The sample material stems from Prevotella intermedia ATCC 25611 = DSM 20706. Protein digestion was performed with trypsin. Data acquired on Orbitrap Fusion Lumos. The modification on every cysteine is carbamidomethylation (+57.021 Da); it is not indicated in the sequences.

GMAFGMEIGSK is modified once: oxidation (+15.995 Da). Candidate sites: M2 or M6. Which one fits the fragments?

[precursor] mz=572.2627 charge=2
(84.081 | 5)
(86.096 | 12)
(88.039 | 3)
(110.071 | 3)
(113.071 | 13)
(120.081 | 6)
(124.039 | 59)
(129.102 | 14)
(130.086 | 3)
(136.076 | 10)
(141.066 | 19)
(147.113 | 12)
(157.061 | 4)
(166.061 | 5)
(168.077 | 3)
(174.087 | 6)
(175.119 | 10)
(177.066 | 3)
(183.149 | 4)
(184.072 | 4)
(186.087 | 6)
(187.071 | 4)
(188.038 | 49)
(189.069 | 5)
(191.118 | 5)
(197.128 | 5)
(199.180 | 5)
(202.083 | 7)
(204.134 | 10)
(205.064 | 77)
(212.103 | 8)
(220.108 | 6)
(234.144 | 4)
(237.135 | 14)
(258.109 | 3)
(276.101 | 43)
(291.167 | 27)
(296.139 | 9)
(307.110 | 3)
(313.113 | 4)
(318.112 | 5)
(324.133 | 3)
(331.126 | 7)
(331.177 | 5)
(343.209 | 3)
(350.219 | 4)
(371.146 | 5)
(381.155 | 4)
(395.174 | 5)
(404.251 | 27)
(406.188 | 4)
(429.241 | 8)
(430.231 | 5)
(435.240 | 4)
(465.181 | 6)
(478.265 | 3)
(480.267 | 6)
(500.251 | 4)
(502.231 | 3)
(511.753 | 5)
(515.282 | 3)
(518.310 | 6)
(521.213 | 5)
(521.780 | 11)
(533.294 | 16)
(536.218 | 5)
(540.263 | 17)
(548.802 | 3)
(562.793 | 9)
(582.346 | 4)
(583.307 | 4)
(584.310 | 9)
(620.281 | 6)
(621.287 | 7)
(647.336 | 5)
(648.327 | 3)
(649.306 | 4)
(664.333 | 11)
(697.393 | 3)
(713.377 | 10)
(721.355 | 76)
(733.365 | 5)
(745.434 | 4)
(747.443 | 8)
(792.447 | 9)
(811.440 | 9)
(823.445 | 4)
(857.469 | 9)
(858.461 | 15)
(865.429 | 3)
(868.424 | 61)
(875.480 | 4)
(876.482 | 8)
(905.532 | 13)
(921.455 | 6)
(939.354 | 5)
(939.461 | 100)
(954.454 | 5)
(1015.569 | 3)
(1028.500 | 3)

The answer is M2, corresponding to GM[+15.9949]AFGMEIGSK. Take b2 at 205.064, y7 at 721.355 and y9 at 939.461: this evidence fits M2 and not M6.

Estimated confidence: 99%
Assigned peaks:
* 84.08 = imm(K-NH3)
* 86.10 = imm(L/I)
* 120.08 = imm(F)
* 129.10 = y1-H2O
* 130.09 = y1-NH3
* 141.07 = b2-CH4SO
* 147.11 = y1
* 177.07 = a2
* 189.07 = int. GM
* 205.06 = b2
* 212.10 = b3-CH4SO
* 234.14 = y2
* 276.10 = b3
* 291.17 = y3
* 318.11 = int. GME
* 404.25 = y4
* 465.18 = int. FGME
* 515.28 = y5-H2O
* 533.29 = y5
* 540.26 = parent-CH4SO^2
* 664.33 = y6
* 721.36 = y7
* 868.42 = y8
* 921.46 = y9-H2O
* 939.46 = y9